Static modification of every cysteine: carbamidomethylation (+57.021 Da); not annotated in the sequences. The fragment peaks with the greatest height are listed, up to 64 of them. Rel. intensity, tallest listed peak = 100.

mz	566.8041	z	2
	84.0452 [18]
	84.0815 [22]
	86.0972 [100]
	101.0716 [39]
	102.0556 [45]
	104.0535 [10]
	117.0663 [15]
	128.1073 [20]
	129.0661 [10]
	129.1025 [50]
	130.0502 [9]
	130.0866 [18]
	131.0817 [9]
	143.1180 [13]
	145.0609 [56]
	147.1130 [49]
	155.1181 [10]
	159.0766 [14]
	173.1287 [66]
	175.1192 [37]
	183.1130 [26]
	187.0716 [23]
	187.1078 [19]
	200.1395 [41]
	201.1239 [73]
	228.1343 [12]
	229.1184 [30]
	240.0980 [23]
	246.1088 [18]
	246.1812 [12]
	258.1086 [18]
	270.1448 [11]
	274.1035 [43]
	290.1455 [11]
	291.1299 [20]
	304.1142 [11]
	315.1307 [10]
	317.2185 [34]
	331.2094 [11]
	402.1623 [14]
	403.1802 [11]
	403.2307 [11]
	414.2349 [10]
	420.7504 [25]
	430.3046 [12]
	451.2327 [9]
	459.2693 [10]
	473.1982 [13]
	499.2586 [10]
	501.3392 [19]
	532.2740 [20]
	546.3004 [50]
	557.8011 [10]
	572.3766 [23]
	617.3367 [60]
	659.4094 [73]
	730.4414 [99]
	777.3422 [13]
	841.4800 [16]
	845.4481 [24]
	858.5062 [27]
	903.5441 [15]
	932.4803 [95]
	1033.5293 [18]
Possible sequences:
  VTSDLASQGVR (confidence 99%)
Mods: none; Monoisotopic mass: 1131.5884 Da; Explained intensity: 38%; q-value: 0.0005; Residues the ladder does not order: G9-V10
Peak assignments: imm L/I 86.0972, y9 932.4803, b2 201.1239, a2 173.1287, y6 617.3367, y5 546.3004, imm Q 101.0716, y1 175.1192, b2-H2O 183.1130, y8 845.4481, y10 1033.5293, imm Q-NH3 84.0452, b4 403.1802, y3 331.2094, b3-H2O 270.1448, internal-TSD 304.1142, prec-H2O 2+ 557.8011, y4 459.2693
Probably co-isolated: SGEQASAAIAVK [z=2] - b2 145.0609, y1 147.1130, y2 246.1812, b3 274.1035, y3 317.2185, b4 402.1623, y4 430.3046, b5 473.1982, y5 501.3392, y6 572.3766, y7 659.4094, y9 858.5062

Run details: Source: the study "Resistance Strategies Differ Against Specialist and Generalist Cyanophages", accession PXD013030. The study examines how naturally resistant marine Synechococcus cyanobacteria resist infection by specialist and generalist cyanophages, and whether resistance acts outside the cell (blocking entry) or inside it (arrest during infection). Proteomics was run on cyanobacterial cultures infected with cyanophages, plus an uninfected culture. Sample details: organism: Synechococcus; treatment: cyanophage infection. Digest: trypsin. Fragmentation by HCD; spectra measured on Q Exactive.